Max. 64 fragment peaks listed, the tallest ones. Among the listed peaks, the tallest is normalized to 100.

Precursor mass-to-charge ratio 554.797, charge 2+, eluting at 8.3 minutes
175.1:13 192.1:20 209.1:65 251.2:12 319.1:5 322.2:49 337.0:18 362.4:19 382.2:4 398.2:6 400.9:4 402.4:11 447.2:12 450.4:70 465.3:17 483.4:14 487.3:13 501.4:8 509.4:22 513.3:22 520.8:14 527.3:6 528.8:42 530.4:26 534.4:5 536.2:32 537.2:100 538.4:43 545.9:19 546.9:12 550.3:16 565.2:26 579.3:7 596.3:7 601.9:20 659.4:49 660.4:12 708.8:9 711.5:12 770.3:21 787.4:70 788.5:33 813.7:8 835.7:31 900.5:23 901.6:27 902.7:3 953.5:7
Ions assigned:
y(1) +R 175.1
y(3) +QV 402.4
y(4) +Q 530.4
y(5) +E 659.4
y(6) +Q 787.4
y(7) +I 900.5
b(2) +AH 209.1
b(3) +I 322.2
b(4) +Q 450.4
b(5) +E 579.3
y(4)-NH3 513.3
y(6)-NH3 770.3
b(2)-NH3 192.1
parent-H2O²⁺ 545.9
y(5) isotope 660.4
y(6) isotope 788.5
Best match: AHIQEQQVR (99%)
Formula: C46H77N17O15; Monoisotopic mass: 1107.5785 Da; Explained intensity: 47%; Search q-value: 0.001

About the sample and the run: Proteolytic enzyme: trypsin. The experiment used LTQ Orbitrap Elite as its mass spectrometer. Expect fragment mass errors of up to 0.5 m/z.